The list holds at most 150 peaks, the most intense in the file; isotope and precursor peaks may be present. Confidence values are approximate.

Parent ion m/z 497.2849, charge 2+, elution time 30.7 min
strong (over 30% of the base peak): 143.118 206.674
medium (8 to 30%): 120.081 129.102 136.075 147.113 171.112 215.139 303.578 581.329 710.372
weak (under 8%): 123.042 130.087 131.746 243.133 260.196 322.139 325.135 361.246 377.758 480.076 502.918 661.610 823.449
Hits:
1. GIIEGYTIK - 0.99
Calculated monoisotopic mass: 992.5542 Da | Intensity explained: 57% | Bond coverage: 6 of 8 | Neutral mass: 992.555 Da
Annotation:
147.113: y1+
260.196: y2+
361.246: y3+
581.329: y5+
710.372: y6+
823.449: y7+
171.112: b2+
129.102: y1-H2O+
130.087: y1-NH3+
143.118: a2+
215.139: int(TI)
243.133: int(IE)
322.139: int(GYT)
136.075: immonium Y

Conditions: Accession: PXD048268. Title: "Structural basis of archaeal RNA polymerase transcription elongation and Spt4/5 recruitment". Taxon: Pyrococcus furiosus. His-tag pulldown on MagneHis beads from lysed cells, acetone precipitation, SDS-PAGE with 23 gel slices, in-gel trypsin digestion, C18 nanoLC, Q Exactive HF DDA Top30; Mascot-merged results per lane. Experimental condition: material: His-tag affinity eluate from cell lysate; genotype: His-tagged rpoD (RNA polymerase subunit D); treatment: pulldown bait: His-tagged RNA polymerase; time: 12 hours growth; medium: half-strength SME with yeast extract, peptone, pyruvate; setting: 95 °C, anaerobic. Proteolysis: trypsin. Recorded on Q Exactive HF.